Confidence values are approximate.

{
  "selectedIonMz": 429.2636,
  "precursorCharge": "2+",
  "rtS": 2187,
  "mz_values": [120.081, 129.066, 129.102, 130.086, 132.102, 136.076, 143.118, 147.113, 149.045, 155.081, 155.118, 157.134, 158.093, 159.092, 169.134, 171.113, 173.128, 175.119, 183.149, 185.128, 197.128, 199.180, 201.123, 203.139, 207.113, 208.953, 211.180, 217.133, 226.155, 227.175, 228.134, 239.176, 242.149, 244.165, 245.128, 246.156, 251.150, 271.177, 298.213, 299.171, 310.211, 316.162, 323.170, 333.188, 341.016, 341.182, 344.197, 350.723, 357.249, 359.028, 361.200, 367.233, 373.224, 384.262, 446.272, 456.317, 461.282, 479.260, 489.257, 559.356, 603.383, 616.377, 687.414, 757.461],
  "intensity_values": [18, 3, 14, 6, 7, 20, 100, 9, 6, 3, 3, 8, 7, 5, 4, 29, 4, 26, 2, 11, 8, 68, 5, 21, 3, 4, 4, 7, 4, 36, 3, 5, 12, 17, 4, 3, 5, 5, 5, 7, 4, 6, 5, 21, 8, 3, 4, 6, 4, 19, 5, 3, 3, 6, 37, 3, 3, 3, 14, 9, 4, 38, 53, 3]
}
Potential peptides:
1) GLAGLLSAR 0.99
Formula: C37H68N12O11; Mass error: -0.5 ppm; Cleavages seen: 7 of 8; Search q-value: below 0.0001; Protein: MICOS complex subunit Mic27 (Apool, Q78IK4); Organism: Mus musculus; Peptide ends: one end was not made by the enzyme
Peak assignments: 175.119 y1, 246.156 y2, 333.188 y3, 446.272 y4, 559.356 y5, 616.377 y6, 687.414 y7, 171.113 b2, 242.149 b3, 299.171 b4, 158.093 y1-NH3, 316.162 y3-NH3, 271.177 y5-H2O^2+, 143.118 a2, 129.066 int(AG), 157.134 int(LA-CO), 173.128 int(LS-CO), 185.128 int(LA), 199.180 int(LL-CO), 201.123 int(LS), 227.175 int(LL)

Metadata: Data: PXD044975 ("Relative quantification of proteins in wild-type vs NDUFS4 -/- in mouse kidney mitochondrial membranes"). The sample analysed here came from Mus musculus. Recorded for this sample: material: kidney mitochondrial membranes; genotype: wild type; health: healthy; time: age 4-5 weeks. The digest was prepared with trypsin. Run on Q Exactive HF, fragmented with HCD.